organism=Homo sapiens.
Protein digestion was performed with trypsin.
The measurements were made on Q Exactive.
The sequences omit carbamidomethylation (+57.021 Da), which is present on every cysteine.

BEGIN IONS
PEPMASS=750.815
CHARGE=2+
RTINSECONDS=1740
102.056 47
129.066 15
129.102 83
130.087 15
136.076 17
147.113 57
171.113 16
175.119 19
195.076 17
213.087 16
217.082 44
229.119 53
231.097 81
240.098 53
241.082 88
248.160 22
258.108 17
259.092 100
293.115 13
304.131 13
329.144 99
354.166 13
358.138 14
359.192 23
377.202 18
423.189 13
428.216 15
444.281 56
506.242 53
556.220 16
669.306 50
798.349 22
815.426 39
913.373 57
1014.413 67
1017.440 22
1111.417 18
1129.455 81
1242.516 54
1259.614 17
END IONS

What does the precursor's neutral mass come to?
The expression (m/z − 1.00728) × 2 evaluates to 1499.615 Da.

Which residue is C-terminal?
Residue: lysine (K).

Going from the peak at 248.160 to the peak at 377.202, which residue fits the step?
The match is glutamate (E): gap 129.042, residue mass 129.043.

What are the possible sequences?
EELDTDEYEETK [99%]

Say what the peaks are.
102.056 (a1) | 129.102 (y1-H2O) | 130.087 (y1-NH3) | 136.076 (immonium Y) | 147.113 (y1) | 217.082 (internal DT) | 229.119 (internal LD) | 231.097 (a2) | 241.082 (b2-H2O) | 248.160 (y2) | 259.092 (b2) | 293.115 (internal EY) | 354.166 (b3-H2O) | 359.192 (y3-H2O) | 377.202 (y3) | 506.242 (y4) | 556.220 (y9-H2O 2+) | 669.306 (y5) | 798.349 (y6) | 913.373 (y7) | 1014.413 (y8) | 1129.455 (y9)

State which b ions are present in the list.
b2.

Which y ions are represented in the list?
y1, y2, y3, y4, y5, y6, y7, y8 and y9.

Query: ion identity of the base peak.
m/z 259.092 represents b2, namely the first 2 residues (EE), charge 1+.